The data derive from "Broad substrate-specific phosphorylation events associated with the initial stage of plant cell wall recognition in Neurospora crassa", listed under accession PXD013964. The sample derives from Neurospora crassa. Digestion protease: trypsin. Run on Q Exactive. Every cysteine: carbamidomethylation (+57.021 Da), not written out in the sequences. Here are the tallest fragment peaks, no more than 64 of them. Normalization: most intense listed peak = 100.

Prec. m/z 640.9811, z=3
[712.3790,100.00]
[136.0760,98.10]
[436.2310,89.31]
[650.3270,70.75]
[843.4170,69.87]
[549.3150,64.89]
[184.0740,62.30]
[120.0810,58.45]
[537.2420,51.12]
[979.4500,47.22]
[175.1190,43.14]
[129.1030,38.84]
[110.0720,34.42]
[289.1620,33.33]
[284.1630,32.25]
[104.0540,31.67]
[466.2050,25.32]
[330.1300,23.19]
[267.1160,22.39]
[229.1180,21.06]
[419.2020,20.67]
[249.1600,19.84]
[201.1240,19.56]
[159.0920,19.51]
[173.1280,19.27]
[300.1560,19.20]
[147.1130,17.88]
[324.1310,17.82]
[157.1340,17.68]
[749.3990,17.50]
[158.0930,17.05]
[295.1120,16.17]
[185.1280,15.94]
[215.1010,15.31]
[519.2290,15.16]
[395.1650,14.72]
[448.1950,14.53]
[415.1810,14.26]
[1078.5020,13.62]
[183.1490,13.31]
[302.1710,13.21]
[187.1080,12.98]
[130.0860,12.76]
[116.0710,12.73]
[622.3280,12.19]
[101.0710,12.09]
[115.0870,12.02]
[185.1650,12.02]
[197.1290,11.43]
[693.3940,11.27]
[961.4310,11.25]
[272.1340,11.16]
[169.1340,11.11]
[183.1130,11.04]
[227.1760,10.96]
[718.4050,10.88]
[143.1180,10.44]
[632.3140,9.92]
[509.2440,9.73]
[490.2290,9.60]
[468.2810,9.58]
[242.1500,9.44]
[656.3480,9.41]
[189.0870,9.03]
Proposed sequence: EGHAAAIVDDVMYIFGGR 99%
Modified residues: none; Bonds covered: 13 of 17; Measured neutral mass: 1919.921 Da; Residues whose order the peaks leave open: E1-H3
Fragment assignments:
[712.3790,100.00] (y6)
[136.0760,98.10] (Imm-Y)
[436.2310,89.31] (y4)
[650.3270,70.75] (b7)
[843.4170,69.87] (y7)
[549.3150,64.89] (y5)
[184.0740,62.30] (?)
[120.0810,58.45] (Imm-F)
[537.2420,51.12] (b6)
[979.4500,47.22] (b10)
[175.1190,43.14] (y1)
[129.1030,38.84] (?)
[110.0720,34.42] (Imm-H)
[289.1620,33.33] (y3)
[284.1630,32.25] (?)
[104.0540,31.67] (Imm-M)
[466.2050,25.32] (b5)
[330.1300,23.19] (int. VDD)
[267.1160,22.39] (int. MY-CO)
[229.1180,21.06] (?)
[419.2020,20.67] (y4-NH3)
[249.1600,19.84] (?)
[201.1240,19.56] (?)
[159.0920,19.51] (?)
[173.1280,19.27] (?)
[300.1560,19.20] (?)
[147.1130,17.88] (?)
[324.1310,17.82] (b3)
[157.1340,17.68] (int. AI-CO)
[749.3990,17.50] (b8)
[158.0930,17.05] (y1-NH3)
[295.1120,16.17] (int. MY)
[185.1280,15.94] (int. AI)
[215.1010,15.31] (int. VD)
[519.2290,15.16] (b6-H2O)
[395.1650,14.72] (b4)
[448.1950,14.53] (b5-H2O)
[415.1810,14.26] (?)
[1078.5020,13.62] (?)
[183.1490,13.31] (?)
[302.1710,13.21] (?)
[187.1080,12.98] (int. VD-CO)
[130.0860,12.76] (?)
[116.0710,12.73] (?)
[622.3280,12.19] (a7)
[101.0710,12.09] (?)
[115.0870,12.02] (?)
[185.1650,12.02] (?)
[197.1290,11.43] (?)
[693.3940,11.27] (?)
[961.4310,11.25] (b10-H2O)
[272.1340,11.16] (y3-NH3)
[169.1340,11.11] (?)
[183.1130,11.04] (?)
[227.1760,10.96] (?)
[718.4050,10.88] (?)
[143.1180,10.44] (?)
[632.3140,9.92] (b7-H2O)
[509.2440,9.73] (a6)
[490.2290,9.60] (b10++)
[468.2810,9.58] (?)
[242.1500,9.44] (?)
[656.3480,9.41] (?)
[189.0870,9.03] (?)